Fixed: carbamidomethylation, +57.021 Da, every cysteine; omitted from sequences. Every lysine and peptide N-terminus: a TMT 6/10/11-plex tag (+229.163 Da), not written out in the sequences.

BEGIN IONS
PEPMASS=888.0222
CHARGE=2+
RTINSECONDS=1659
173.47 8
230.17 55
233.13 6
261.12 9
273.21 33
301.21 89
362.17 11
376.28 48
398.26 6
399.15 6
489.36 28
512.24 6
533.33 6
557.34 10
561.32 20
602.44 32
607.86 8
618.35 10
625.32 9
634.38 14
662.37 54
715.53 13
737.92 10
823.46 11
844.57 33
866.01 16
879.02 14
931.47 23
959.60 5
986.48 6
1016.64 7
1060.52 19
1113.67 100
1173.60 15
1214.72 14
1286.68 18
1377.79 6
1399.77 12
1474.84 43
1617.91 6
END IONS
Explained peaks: 1113.67 [y8] | 301.21 [b1] | 230.17 [intact tag] | 662.37 [b4] | 376.28 [y1] | 1474.84 [y11] | 273.21 [a1] | 844.57 [y5] | 602.44 [y3] | 489.36 [y2] | 931.47 [b7] | 561.32 [b3] | 1060.52 [b8] | 1286.68 [b10] | 1173.60 [b9] | 1214.72 [y9] | 634.38 [a4] | 879.02 [precursor-H2O++] | 715.53 [y4] | 1399.77 [b11] | 362.17 [internal PYT] | 737.92 [y11++] | 557.34 [y8++] | 625.32 [internal PGDEIL] | 261.12 [internal PY] | 607.86 [y9++] | 533.33 [a3] | 233.13 [internal PY-CO] | 512.24 [internal PGDEI] | 1377.79 [y10] | 398.26 [b2] | 399.15 [internal PGDE] | 959.60 [y6]
Proposed peptide: APYTPGDEILIK 0.99
Elemental formula: C77[13C]8H137N15[15N]2O23
Calculated monoisotopic mass: 1774.0282 Da
Explained intensity: 92%
Backbone bonds with an ion: 10 of 11
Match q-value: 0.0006
Measured neutral mass: 1774.030 Da
Residues whose order the peaks leave open: P5-G6

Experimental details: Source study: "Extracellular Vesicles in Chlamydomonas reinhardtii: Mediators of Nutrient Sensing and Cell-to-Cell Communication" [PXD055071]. The biological source of the sample is Chlamydomonas reinhardtii. Conditions of this sample: material: extracellular vesicles from culture medium. The digest was prepared with trypsin. MS2 spectra: HCD, acquired on Orbitrap Fusion.